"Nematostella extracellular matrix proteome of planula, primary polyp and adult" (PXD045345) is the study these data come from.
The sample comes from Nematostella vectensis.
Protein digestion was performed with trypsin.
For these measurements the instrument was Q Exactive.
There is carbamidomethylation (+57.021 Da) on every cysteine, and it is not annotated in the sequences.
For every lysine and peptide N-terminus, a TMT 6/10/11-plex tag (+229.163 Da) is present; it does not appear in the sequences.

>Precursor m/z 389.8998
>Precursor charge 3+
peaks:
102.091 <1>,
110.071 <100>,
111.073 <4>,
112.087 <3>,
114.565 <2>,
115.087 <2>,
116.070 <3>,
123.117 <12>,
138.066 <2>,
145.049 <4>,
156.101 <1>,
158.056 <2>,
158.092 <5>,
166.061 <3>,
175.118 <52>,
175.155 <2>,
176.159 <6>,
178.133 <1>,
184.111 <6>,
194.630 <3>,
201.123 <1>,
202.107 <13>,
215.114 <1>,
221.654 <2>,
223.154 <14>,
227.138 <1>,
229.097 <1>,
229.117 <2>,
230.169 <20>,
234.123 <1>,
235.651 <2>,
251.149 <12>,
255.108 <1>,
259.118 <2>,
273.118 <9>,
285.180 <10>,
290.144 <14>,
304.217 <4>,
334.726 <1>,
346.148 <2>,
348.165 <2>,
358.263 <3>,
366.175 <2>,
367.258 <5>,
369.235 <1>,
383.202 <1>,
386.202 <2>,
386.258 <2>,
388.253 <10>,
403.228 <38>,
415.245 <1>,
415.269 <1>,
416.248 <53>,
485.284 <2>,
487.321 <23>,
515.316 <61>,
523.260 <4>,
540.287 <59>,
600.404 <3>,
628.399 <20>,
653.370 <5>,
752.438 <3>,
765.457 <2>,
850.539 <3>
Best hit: WVIHIDR
P(correct): 0.99
Alternative assignments: -
Molecular formula: C52[13C]4H87N14[15N]O12; Monoisotopic mass: 1166.6763 Da; Mass error: +1.1 ppm; Explained intensity: 82%; Bonds covered: 6 of 6; Measured neutral mass: 1166.678 Da
Peak labels:
175.118,y1
290.144,y2
403.228,y3
540.287,y4
653.370,y5
752.438,y6
416.248,b1
515.316,b2
628.399,b3
765.457,b4
158.092,y1-17
273.118,y2-17
386.202,y3-17
523.260,y4-17
388.253,a1
487.321,a2
600.404,a3
201.123,internal ID-28
223.154,internal IH-28
229.117,internal ID
251.149,internal IH
366.175,internal HID
110.071,imm(H)
112.087,imm(R-17)
230.169,whole tag
111.073,imm(H) isotope